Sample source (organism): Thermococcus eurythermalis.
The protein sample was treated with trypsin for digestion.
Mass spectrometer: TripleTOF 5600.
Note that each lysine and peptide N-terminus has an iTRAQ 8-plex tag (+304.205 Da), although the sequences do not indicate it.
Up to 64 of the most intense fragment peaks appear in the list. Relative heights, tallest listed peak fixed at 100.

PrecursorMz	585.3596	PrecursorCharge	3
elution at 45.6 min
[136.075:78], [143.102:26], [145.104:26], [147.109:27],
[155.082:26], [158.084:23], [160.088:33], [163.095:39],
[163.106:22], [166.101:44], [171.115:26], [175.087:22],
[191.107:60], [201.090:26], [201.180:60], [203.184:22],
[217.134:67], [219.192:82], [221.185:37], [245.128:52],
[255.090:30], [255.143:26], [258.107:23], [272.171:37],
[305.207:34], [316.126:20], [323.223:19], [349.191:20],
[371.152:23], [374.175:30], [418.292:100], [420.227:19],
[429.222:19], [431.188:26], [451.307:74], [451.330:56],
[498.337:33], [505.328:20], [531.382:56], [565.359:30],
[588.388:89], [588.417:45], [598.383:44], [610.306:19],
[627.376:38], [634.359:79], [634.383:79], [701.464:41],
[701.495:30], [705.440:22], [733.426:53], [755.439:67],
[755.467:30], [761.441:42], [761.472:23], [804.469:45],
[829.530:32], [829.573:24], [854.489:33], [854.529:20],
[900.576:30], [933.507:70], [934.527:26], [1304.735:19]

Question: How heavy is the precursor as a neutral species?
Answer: In daltons, 1753.057, from (m/z − 1.00728) × 3.

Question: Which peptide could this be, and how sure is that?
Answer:
  LLGLQAVGAEILPR - 0.90

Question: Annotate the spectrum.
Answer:
* 418.29 = b1
* 588.39 = b3
* 755.44 = y7
* 531.38 = b2
* 627.38 = y5
* 272.17 = y2
* 498.34 = y4
* 854.49 = y8
* 829.53 = b5
* 701.50 = b4
* 900.58 = b6
* 255.14 = y2-NH3

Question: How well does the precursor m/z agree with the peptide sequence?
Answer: m/z calculated: 585.3662. Resulting error: -11.3 ppm.

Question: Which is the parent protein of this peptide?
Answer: CoA-disulfide reductase (TEU_06045, A0A097QTW0), residues 384 to 397.

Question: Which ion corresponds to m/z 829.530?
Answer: m/z 829.530 is due to b5, that is, the first 5 residues (LLGLQ), charge 1+.

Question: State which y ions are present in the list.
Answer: y2, y4, y5, y7 and y8.